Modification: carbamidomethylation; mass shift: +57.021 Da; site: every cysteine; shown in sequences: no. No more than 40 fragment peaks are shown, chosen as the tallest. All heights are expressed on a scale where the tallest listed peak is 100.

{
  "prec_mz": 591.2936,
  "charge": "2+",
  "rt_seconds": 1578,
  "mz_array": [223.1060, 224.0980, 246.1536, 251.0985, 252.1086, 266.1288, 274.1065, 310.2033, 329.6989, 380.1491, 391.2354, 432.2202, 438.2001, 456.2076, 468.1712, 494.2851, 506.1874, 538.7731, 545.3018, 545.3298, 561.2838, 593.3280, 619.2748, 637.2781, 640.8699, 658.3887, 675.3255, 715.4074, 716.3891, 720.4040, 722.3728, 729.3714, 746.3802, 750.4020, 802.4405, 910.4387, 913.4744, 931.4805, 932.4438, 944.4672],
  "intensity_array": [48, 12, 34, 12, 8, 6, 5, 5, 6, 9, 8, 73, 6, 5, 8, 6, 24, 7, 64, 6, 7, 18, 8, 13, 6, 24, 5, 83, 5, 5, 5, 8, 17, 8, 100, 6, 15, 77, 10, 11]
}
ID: SYESGLIGEAR, 99%
Modifications: none
Molecular formula: C50H80N14O19
Calculated monoisotopic mass: 1180.5724 Da
Mass error: +0.2 ppm
Source protein: propionyl-CoA carboxylase (CCNA_02261, A0A0H3CA85)
Taxon: Caulobacter vibrioides
Precursor neutral mass: 1180.573 Da
Annotated peaks:
802.44	y8
715.41	y7
931.48	y9
432.22	y4
545.30	y5
223.11	a2
246.15	y2
658.39	y6
506.19	b5-18
913.47	y9-18
637.28	b6
251.10	b2
380.15	b3
619.27	b6-18
538.77	y10-18^2
329.70	y6^2

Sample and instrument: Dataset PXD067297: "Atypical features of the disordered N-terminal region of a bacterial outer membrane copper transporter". Sample source (organism): Caulobacter vibrioides NA1000. The sample: strain: NA1000; medium: PYE. Proteolytic enzyme: trypsin. Acquired on timsTOF Pro.